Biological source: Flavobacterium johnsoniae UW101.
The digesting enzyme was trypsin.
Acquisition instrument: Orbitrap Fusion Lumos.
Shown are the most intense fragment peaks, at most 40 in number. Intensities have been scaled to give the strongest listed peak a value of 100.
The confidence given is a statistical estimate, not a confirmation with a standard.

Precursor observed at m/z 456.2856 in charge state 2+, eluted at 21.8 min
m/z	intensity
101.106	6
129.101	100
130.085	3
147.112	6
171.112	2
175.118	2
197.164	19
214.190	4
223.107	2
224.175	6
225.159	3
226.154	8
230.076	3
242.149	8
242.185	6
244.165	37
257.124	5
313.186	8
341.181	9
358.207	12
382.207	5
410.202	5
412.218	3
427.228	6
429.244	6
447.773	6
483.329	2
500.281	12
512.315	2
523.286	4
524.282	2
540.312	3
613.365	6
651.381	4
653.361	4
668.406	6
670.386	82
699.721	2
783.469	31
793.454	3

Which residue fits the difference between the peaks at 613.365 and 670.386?
The gap is 57.021, which matches glycine (G), residue mass 57.021.

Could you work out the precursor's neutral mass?
910.557 Da, the result of (m/z minus 1.00728) times 2.

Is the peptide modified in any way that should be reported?
No.

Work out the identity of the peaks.
y1+ +K at 147.112, y2+ +P at 244.165, y3+ +N at 358.207, y4+ +A at 429.244, y5+ +A at 500.281, y6+ +L at 613.365, y7+ +G at 670.386, y8+ +I at 783.469, b2+ +KI at 242.185, b5+ +GLA at 483.329, b7+ +AN at 668.406, y1-H2O+ at 129.101, y1-NH3+ at 130.085, y2-H2O+ at 226.154, y3-NH3+ at 341.181, y4-NH3+ at 412.218, y7-NH3+ at 653.361, b2-H2O+ at 224.175, b2-NH3+ at 225.159, b7-NH3+ at 651.381, a1+ at 101.106, a2+ at 214.190, precursor-NH3++ at 447.773, int IG at 171.112, int GLA at 242.149, int AAN at 257.124, int GLAA at 313.186

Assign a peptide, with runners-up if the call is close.
KIGLAANPK - 0.99

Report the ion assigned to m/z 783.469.
For m/z 783.469, the assignment is y8+: the last 8 residues (IGLAANPK), charge 1+.

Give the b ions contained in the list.
b2, b5 and b7.